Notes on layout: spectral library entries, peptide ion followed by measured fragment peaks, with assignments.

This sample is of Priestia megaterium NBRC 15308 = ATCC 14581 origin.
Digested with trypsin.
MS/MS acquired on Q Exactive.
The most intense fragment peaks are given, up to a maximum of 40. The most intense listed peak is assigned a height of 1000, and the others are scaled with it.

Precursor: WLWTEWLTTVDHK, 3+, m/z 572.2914
120.081|121
129.102|140 y1-H2O
130.065|521
130.086|77 y1-NH3
132.081|277
141.102|66
144.081|129
147.112|76 y1
156.077|104
159.092|1000 immonium W
168.080|69
169.133|57
170.060|177
187.086|171
200.143|239
203.103|79 TT internal
210.127|72
227.154|117
248.151|64
253.094|246 DH internal
255.149|588
266.161|321 y2-H2O
270.125|95
271.102|58
272.175|378 a2
283.146|53
284.172|385 y2
300.173|107 b2
381.189|78 y3-H2O
417.176|93 WTE internal
441.228|60
498.266|63 y4
554.255|72
581.303|57 y5-H2O
599.314|150 y5
682.351|87 y6-H2O
700.362|224 y6
795.433|53 y7-H2O
813.444|90 y7
999.526|59 y8
Confidence: near certain, 99%

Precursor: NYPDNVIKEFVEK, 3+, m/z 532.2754
119.049|72
120.081|63 immonium F
129.102|297 y1-H2O
130.086|181 y1-NH3
136.076|1000 immonium Y
146.060|316
147.044|146
147.113|171 y1
185.092|101 PD-CO internal
186.124|90 NV-CO internal
188.070|196
191.081|132
205.097|50
213.087|179 PD internal
214.118|53 NV internal
216.065|74
230.077|115 DN internal
233.092|387
240.134|109
250.118|937 a2
258.145|259 y2-H2O
276.155|110 y2
313.118|50
327.130|350 PDN internal
329.145|80 DNV internal
375.223|63 y3
398.203|225
409.170|47
426.198|207 PDNV internal
504.282|70 y4-H2O
511.288|46
522.295|134 y4
617.365|53
633.324|95 y5-H2O
651.334|142 y5
779.427|194 y6
892.513|210 y7
1105.621|71 y9
1220.650|66 y10
1317.703|155 y11
Confidence: near certain, 99%

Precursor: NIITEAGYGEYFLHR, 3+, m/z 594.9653
136.076|256 immonium Y
141.102|153
142.123|67
155.118|255
157.133|71
175.119|331 y1
183.113|245
187.144|715 IT-CO internal
193.097|61
197.128|117 IT-H2O internal
200.139|1000 a2
203.102|92 TE-CO internal
213.087|40 TE-H2O internal
215.139|357 IT internal
228.134|208 b2
231.097|109 TE internal
233.165|42
252.146|50
285.008|49
286.176|202
312.178|133 y2
326.171|54
341.217|38 b3
350.135|42 YGE internal
355.069|63
357.068|71
425.262|112 y3
530.304|105
572.331|151 y4
643.388|135
735.392|273 y5
790.456|336
864.433|68 y6
903.550|92
921.457|425 y7
974.577|336
1084.519|146 y8
1141.539|271 y9
1212.579|212 y10
1341.621|47 y11
Confidence: near certain, 99%